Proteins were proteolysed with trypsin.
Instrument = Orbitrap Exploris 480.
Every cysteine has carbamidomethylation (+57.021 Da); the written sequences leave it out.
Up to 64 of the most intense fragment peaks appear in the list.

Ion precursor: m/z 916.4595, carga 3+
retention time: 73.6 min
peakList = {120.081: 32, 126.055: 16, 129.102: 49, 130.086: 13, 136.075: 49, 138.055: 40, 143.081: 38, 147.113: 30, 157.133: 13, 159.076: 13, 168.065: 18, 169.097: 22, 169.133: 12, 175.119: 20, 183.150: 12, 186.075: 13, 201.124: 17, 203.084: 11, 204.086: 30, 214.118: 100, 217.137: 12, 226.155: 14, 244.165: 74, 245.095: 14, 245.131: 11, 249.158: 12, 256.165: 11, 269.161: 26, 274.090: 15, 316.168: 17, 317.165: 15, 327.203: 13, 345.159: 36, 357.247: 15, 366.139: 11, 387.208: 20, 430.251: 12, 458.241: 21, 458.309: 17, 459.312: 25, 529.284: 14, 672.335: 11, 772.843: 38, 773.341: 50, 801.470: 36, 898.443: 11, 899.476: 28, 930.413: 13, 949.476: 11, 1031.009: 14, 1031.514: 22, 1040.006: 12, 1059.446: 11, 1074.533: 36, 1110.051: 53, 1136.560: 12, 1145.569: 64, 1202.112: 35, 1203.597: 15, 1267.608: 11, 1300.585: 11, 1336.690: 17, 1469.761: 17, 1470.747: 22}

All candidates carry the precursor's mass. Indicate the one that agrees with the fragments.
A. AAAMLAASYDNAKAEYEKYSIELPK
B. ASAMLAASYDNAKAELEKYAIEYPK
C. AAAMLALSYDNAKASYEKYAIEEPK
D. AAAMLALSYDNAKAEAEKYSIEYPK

Best fit: A

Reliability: high, 99%
Annotated peaks: 214.118 b3; 244.165 y2; 1145.569 y20++; 1110.051 y19++; 136.075 imm Y; 129.102 y1-H2O; 143.081 b2; 1074.533 y18++; 345.159 b4; 1202.112 y21++; 147.113 y1; 1031.514 y17++ isotope; 458.241 b5; 387.208 internal AAML; 1469.761 y12; 316.168 internal AML; 201.124 internal SI; 317.165 a4; 357.247 y3; 1031.009 y17++; 226.155 y2-H2O; 529.284 b6; 130.086 y1-NH3; 159.076 internal AS; 1136.560 y20-H2O++; 217.137 internal ML-CO; 430.251 a5; 203.084 internal AM; 1267.608 y22++; 245.131 internal ML; 949.476 y16++; 256.165 internal LAA